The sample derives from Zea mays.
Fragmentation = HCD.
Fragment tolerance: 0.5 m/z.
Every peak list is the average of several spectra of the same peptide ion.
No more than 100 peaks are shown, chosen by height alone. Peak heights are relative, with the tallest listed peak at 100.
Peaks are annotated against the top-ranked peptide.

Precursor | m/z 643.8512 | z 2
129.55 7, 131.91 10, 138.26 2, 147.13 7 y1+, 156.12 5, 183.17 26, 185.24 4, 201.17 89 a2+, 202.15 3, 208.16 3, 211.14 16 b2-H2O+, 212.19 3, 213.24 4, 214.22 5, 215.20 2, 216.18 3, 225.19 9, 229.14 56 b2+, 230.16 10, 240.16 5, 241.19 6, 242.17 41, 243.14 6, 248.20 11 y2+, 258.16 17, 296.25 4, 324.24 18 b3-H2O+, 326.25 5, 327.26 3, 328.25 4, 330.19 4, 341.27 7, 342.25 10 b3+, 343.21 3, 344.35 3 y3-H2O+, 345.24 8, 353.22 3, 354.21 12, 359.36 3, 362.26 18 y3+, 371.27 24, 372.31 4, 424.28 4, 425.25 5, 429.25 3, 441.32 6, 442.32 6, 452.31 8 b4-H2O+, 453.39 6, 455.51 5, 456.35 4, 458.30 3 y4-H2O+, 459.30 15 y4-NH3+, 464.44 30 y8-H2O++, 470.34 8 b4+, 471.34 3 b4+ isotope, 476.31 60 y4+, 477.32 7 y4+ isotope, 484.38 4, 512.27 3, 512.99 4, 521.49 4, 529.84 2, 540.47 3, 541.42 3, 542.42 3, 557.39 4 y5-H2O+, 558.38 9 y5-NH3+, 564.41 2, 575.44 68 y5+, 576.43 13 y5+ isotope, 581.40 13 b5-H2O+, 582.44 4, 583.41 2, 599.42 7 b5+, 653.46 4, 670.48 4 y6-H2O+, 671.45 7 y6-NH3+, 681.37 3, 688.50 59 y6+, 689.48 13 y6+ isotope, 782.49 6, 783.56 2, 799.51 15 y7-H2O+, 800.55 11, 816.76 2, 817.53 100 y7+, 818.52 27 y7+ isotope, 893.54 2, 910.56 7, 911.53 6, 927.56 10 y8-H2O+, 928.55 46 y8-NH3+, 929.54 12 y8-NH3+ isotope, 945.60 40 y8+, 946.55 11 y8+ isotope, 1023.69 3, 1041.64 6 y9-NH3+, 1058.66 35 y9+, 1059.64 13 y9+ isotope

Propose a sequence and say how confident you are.
EVLQEIVNNTK
P(correct): 99%